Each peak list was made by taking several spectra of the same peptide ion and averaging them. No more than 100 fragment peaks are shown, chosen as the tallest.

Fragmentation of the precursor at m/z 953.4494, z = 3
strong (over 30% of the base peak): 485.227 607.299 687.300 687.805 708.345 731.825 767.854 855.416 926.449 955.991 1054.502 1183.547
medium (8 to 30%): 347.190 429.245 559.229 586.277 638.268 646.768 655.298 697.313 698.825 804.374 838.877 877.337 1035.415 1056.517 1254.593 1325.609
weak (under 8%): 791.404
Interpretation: NLQETC[+57.0215]MSAIGSVAAAAEQAFTPYAEK
Certainty: 99%
Chemical formula: C122H192N32O43S2
Theoretical neutral mass: 2857.3262 Da
Share of listed intensity explained: 60%
Cleavages seen: 14 of 26
Order taken from the database: N1-E4, C6-M7, S8-A9, I10-A14, P23-Y24, A25-K27
Annotation: y3 347.19, b4 485.23, b5 586.28, y5 607.30, y13++ 698.83, y6 708.35, y7 855.42, b7 877.34, y8 926.45, b9 1035.42, y9 1054.50, y10 1183.55, y11 1254.59, y12 1325.61

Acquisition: Sample source (organism): Zea mays. Peptides were fragmented with CID.